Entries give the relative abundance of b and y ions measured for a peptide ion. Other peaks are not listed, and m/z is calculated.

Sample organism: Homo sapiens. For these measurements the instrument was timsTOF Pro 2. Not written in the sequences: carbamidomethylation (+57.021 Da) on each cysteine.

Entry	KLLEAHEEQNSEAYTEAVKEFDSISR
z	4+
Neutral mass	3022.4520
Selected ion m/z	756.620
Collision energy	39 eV
# mz,abundance,assignment
262.151,0.23,y2
346.708,0.44,b6^2+
355.270,0.31,b3
411.229,0.30,b7^2+
462.267,0.23,y4
475.751,0.33,b8^2+
484.313,0.35,b4
491.254,0.19,y8^2+
539.780,0.42,b9^2+
540.788,0.31,y9^2+
555.350,0.21,b5
576.306,0.34,y10^2+
577.294,0.27,y5
596.801,0.31,b10^2+
640.318,0.29,b11^2+
640.828,0.53,y11^2+
691.352,0.35,y12^2+
692.409,0.19,b6
704.839,0.38,b12^2+
724.362,0.37,y6
740.357,0.43,b13^2+
772.883,0.30,y13^2+
808.402,0.37,y14^2+
821.452,0.17,b7
853.405,1.00,y7
872.413,0.48,b15^2+
872.923,0.51,y15^2+
916.439,0.30,y16^2+
936.934,0.35,b16^2+
950.494,0.21,b8
972.453,0.25,b17^2+
973.461,0.24,y17^2+
981.500,0.32,y8
1021.987,0.20,b18^2+
1037.490,0.16,y18^2+
1078.553,0.09,b9
1080.568,0.30,y9
1102.011,0.22,y19^2+
1151.605,0.28,y10
1166.532,0.18,y20^2+
1192.596,0.20,b10
1280.648,0.22,y11
1381.696,0.12,y12
1408.670,0.14,b12
1479.707,0.24,b13
1544.759,0.04,y13

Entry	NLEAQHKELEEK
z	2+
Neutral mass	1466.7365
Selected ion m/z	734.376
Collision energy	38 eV
# mz,abundance,assignment
276.155,0.74,y2
357.177,1.00,b3
405.198,0.53,y3
428.214,0.71,b4
518.282,0.79,y4
556.273,0.31,b5
647.325,0.49,y5
693.331,0.62,b6
775.420,0.51,y6
821.426,0.84,b7
912.479,0.94,y7
950.469,0.64,b8
1040.537,0.60,y8
1063.553,0.79,b9
1111.574,0.52,y9
1192.596,0.85,b10
1240.617,0.30,y10
1321.638,0.23,b11

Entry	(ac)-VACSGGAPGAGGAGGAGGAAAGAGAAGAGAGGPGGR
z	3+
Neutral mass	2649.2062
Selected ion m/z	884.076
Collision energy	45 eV
# mz,abundance,assignment
378.691,1.00,y10^2+
478.239,0.56,y13^2+
574.229,0.08,b6
756.375,0.50,y10
827.412,0.44,y11
898.449,0.71,y12
955.470,0.52,y13
1026.508,0.33,y14
1353.662,0.06,y19

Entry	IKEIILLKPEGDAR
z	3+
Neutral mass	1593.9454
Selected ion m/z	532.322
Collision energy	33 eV
# mz,abundance,assignment
242.186,0.23,b2
246.156,0.27,y2
322.654,0.35,y6^2+
371.229,0.35,b3
386.701,0.42,y7^2+
418.204,0.24,y4
443.243,0.35,y8^2+
484.313,0.27,b4
499.785,0.44,y9^2+
547.247,0.19,y5
556.327,0.40,y10^2+
597.397,0.63,b5
612.869,0.55,y11^2+
644.300,1.00,y6
677.390,0.38,y12^2+
710.481,0.27,b6
741.438,0.67,y13^2+
772.395,0.45,y7
885.479,0.42,y8
998.563,0.22,y9
1111.647,0.24,y10

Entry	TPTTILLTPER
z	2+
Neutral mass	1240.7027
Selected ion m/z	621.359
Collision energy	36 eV
# mz,abundance,assignment
300.155,0.37,b3
304.162,0.69,y2
401.203,0.42,b4
401.214,0.37,y3
502.262,0.82,y4
514.287,0.50,b5
615.346,0.54,y5
627.371,0.46,b6
728.430,1.00,y6
841.503,0.67,b8
841.514,0.99,y7
942.562,0.57,y8
1043.609,0.81,y9

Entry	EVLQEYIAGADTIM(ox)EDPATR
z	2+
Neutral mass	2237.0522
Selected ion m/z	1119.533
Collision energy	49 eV
# mz,abundance,assignment
342.202,0.84,b3
444.257,0.62,y4
470.261,0.65,b4
559.283,0.64,y5
599.304,0.58,b5
762.367,0.59,b6
835.361,0.25,y7
875.451,0.96,b7
946.488,0.53,b8
948.445,0.32,y8
1003.509,0.46,b9
1049.493,0.52,y9
1074.547,1.00,b10
1164.520,0.99,y10
1189.573,0.27,b11
1235.557,0.19,y11
1290.621,0.37,b12
1292.579,0.16,y12
1363.616,0.44,y13
1639.763,0.40,y15

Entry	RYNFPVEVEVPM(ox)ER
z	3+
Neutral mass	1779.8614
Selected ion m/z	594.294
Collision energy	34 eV
# mz,abundance,assignment
304.162,0.71,y2
434.215,0.59,b3
503.261,0.57,b8^2+
548.250,0.64,y4
581.283,0.77,b4
647.318,0.70,y5
678.336,0.54,b5
739.361,0.63,b12^2+
776.361,0.29,y6
777.404,0.35,b6
875.429,0.44,y7
906.447,0.47,b7
1004.472,0.63,y8
1005.515,0.54,b8
1134.558,1.00,b9